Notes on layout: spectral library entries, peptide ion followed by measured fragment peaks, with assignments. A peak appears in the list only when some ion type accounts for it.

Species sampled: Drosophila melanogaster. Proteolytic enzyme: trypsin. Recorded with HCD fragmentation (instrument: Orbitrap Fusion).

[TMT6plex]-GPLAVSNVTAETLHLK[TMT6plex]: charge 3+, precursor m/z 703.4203
173.092 64 "TA internal"
202.082 95 "SN internal"
223.155 88 "LH-CO internal"
230.170 242 "whole tag"
251.150 125 "LH internal"
284.124 51 "TAE-H2O internal"
287.191 88 "b1"
302.134 71 "TAE internal"
313.713 367 "y3(2+)"
376.275 816 "y1"
469.333 78 "a3"
489.359 999 "y2"
497.328 244 "b3"
540.371 82 "a4"
568.365 922 "b4"
626.419 790 "y3"
639.439 61 "a5"
667.434 573 "b5"
736.456 147 "b6-H2O"
739.503 215 "y4"
754.466 275 "b6"
840.551 178 "y5"
850.499 67 "b7-H2O"
868.510 582 "b7"
967.578 189 "b8"
1040.631 116 "y7"
1068.626 83 "b9"
1141.678 123 "y8"
1268.706 50 "b11"
Estimated confidence: 99%

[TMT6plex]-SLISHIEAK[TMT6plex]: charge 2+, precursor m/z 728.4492
225.097 76 "SH internal"
230.170 999 "whole tag"
289.206 80 "a1"
317.201 415 "b1"
338.181 65 "ISH internal"
376.275 410 "y1"
402.290 208 "a2"
430.285 700 "b2"
447.311 469 "y2"
515.374 136 "a3"
543.369 490 "b3"
558.343 63 "y3-H2O"
576.354 604 "y3"
612.391 72 "b4-H2O"
630.401 421 "b4"
689.438 439 "y4"
719.443 154 "prec-H2O(2+)"
739.465 201 "a5"
749.449 134 "b5-H2O"
767.459 418 "b5"
826.497 276 "y5"
880.543 229 "b6"
913.528 529 "y6"
1009.585 240 "b7"
1026.612 186 "y7"
1080.622 102 "b8"
1139.696 66 "y8"
Estimated confidence: 99%

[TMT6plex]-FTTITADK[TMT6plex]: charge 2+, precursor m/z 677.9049
230.170 999 "whole tag"
349.243 185 "a1"
376.275 711 "y1"
377.238 276 "b1"
450.290 56 "a2"
478.285 170 "b2"
491.301 143 "y2"
551.338 53 "a3"
561.322 65 "b3-H2O"
562.340 150 "y3"
579.333 270 "b3"
663.386 315 "y4"
664.422 70 "a4"
674.406 53 "b4-H2O"
692.417 193 "b4"
776.470 105 "y5"
793.464 139 "b5"
864.502 56 "b6"
877.518 106 "y6"
978.565 152 "y7"
979.527 157 "b7"
980.529 174 "b7 iso1"
Estimated confidence: 99%

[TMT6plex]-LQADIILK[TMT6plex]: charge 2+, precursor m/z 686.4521
230.170 999 "whole tag"
315.129 47 "QAD internal"
315.258 237 "a1"
343.253 454 "b1"
376.275 591 "y1"
428.213 45 "QADI internal"
443.316 49 "a2"
471.312 324 "b2"
489.358 429 "y2"
514.353 41 "a3"
542.349 110 "b3"
602.443 299 "y3"
657.375 859 "b4"
677.445 45 "prec-H2O(2+)"
677.939 55 "prec-NH3(2+)"
715.526 329 "y4"
742.465 45 "a5"
770.459 442 "b5"
830.554 167 "y5"
883.543 386 "b6"
901.590 200 "y6"
996.627 187 "b7"
1012.623 52 "y7-NH3"
1029.648 221 "y7"
Estimated confidence: 99%

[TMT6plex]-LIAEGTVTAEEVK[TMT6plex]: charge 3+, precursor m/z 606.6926
145.098 92 "TA-CO internal"
173.093 169 "TA internal"
183.113 128 "TV-H2O internal"
201.088 122 "AE internal"
201.124 66 "TV internal"
230.171 254 "whole tag"
241.083 51 "EE-H2O internal"
259.093 67 "EE internal"
302.135 62 "TAE internal"
315.260 56 "a1"
343.255 195 "b1"
376.276 999 "y1"
456.340 297 "b2"
475.345 734 "y2"
527.377 381 "b3"
586.379 93 "y3-H2O"
604.389 482 "y3"
656.421 394 "b4"
713.443 458 "b5"
715.421 91 "y4-H2O"
733.432 409 "y4"
786.496 147 "a6"
796.480 420 "b6-H2O"
804.470 216 "y5"
814.491 688 "b6"
895.549 66 "b7-H2O"
905.518 155 "y6"
913.560 115 "b7"
996.597 69 "b8-H2O"
Estimated confidence: 99%